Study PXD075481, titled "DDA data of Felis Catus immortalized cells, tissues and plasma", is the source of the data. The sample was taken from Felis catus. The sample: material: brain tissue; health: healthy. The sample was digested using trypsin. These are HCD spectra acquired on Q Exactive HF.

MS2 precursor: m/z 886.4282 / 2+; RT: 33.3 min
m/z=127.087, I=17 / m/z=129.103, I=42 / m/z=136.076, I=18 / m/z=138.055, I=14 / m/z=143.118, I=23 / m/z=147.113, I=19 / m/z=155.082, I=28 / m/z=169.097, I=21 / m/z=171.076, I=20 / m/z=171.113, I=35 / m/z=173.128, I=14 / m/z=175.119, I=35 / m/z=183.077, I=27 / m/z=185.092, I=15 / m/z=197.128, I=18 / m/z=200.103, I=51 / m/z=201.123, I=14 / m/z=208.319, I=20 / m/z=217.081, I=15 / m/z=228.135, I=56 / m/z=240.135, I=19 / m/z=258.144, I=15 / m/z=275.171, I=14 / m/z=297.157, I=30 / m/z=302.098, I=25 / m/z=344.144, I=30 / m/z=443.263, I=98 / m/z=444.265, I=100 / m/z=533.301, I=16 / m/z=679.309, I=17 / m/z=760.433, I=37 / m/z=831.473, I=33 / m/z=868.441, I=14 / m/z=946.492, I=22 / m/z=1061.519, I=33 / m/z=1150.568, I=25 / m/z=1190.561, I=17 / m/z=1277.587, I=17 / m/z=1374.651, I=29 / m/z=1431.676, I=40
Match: VAGLGPSEDDAGGLASTVR
Estimated confidence: probable, 90%
Modified residues: none
Chemical formula: C73H122N22O29
Matched intensity: 56%
Bonds covered: 12 of 18
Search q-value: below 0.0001
From protein: Cytoskeleton associated protein 4 (CKAP4, A0ABI7ZVG0)
Residues: 439-457
Protein's organism: Felis catus
Order not fixed by the main ion series: V1-A2, G12-L14, A15-V18
Annotated peaks: 175.119: y1; 533.301: y5; 760.433: y8; 831.473: y9; 946.492: y10; 1061.519: y11; 1190.561: y12; 1277.587: y13; 1374.651: y14; 1431.676: y15; 171.113: b2; 228.135: b3; 444.265: y4-18; 679.309: y14-17^2+; 143.118: a2; 127.087: internal-GP-28; 155.082: internal-GP; 173.128: internal-TV-28; 185.092: internal-PS; 201.123: internal-TV; 217.081: internal-SE; 302.098: internal-DDA